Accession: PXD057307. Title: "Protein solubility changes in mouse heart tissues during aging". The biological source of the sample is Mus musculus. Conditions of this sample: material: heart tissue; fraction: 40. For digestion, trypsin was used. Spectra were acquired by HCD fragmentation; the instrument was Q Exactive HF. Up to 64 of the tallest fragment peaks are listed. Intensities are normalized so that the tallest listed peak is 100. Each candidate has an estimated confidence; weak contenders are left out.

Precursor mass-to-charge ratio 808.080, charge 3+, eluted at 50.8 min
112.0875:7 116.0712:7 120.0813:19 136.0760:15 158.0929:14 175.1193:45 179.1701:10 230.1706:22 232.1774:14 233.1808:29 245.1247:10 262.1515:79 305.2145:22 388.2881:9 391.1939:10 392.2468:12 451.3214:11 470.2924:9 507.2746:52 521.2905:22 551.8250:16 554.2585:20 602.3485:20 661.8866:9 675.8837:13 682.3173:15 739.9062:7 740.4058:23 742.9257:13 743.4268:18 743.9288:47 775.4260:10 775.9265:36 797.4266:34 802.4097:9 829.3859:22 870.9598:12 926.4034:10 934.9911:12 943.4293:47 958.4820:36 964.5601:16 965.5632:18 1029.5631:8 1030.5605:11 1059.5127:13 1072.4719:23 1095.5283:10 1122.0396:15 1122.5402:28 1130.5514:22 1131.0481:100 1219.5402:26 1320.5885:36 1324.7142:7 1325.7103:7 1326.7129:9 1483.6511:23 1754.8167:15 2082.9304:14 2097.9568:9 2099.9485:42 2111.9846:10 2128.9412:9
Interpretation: (tmtpro)-SDK(tmtpro)YTFENFQYESR
Confidence: very high, 99%
Modifications: a TMTpro tag on the N-terminus and a TMTpro tag on K3
Share of listed intensity explained: 52%
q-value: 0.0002
Protein match: Myozenin-2 (Myoz2, Q9JJW5)
Position in protein: 65-78
Protein's organism: Mus musculus
Observed mass: 2421.218 Da
Order not shown by the fragments: none
Explained peaks: 262.1515 is y2, 507.2746 is b2, 943.4293 is y7, 175.1193 is y1, 958.4820 is y12²⁺, 1320.5885 is y10, 797.4266 is b8²⁺, 1219.5402 is y9, 1072.4719 is y8, 740.4058 is b7²⁺, 1483.6511 is y11, 829.3859 is y6, 305.2145 is cleaved tag, 554.2585 is y4, 602.3485 is b5²⁺, 120.0813 is imm. F, 551.8250 is b4²⁺, 682.3173 is y5, 136.0760 is imm. Y, 158.0929 is y1-NH3, 675.8837 is b6²⁺, 934.9911 is b10²⁺, 870.9598 is b9²⁺, 392.2468 is b1, 245.1247 is y2-NH3, 926.4034 is y7-NH3, 391.1939 is y3, 802.4097 is precursor-NH3³⁺, 470.2924 is b3²⁺, 112.0875 is imm. R-NH3